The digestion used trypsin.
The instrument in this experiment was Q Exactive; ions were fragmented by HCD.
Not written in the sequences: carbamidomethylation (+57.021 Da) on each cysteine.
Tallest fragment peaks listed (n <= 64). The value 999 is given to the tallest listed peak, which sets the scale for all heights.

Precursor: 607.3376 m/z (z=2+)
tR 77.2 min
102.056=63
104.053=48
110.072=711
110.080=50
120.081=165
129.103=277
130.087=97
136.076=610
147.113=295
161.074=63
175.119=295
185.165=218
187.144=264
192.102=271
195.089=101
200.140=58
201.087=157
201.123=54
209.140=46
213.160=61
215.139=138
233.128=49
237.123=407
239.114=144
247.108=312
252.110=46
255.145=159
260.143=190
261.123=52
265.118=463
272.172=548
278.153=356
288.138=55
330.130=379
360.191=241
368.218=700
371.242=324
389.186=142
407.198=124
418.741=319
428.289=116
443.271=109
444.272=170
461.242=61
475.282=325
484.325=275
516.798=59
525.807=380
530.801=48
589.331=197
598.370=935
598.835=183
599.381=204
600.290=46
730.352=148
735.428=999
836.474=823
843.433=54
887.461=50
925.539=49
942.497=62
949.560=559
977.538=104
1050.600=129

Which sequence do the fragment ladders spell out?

The precursor, m/z 607.3376 with charge state 2+, has neutral mass 1212.661 Da.

Here is the y series, read from the C-terminus and starting from water plus a proton (19.018):
y1 175.119: +156.101 = R
y2 272.172: +97.053 = P
y3 371.242: +99.070 = V
y4 484.325: +113.083 = L/I
y5 598.370: +114.045 = N
y6 735.428: +137.058 = H
y7 836.474: +101.046 = T
y8 949.560: +113.086 = L/I
y9 1050.600: +101.040 = T
From: last y ion; to: whole peptide (MH+); difference: 163.07 = Y

b fragments, read from the N-terminus, starting with one proton (1.007):
b2 265.118: +264.111 = a mass that would fit T + Y
b 730.352: +465.234 = a stretch of undetermined residues
b 843.433: +113.081 = L/I
b 942.497: +99.064 = V
The last b ion falls 253.16 short of MH+ minus water, which corresponds to a mass that would fit P + R

Assigned peptide YTLTHNIVPR, theoretical mass 1212.662 Da. The steps do not tell L from I, so the letters chosen there are not shown by the ladders.

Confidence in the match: 0.99
Identified fragments:
735.428: y6
598.370: y5
836.474: y7
110.072: immonium H
368.218: y6^2
136.076: immonium Y
949.560: y8
272.172: y2
265.118: b2
237.123: a2
525.807: y9^2
475.282: y8^2
371.242: y3
418.741: y7^2
247.108: b2-H2O
175.119: y1
484.325: y4
187.144: TL-CO internal
360.191: b3-H2O
185.165: IV-CO internal
255.145: y2-NH3
730.352: b6
239.114: TH internal
215.139: TL internal
1050.600: y9
942.497: b8
461.242: b4-H2O
213.160: IV internal
516.798: y9-H2O^2
843.433: b7
252.110: HN internal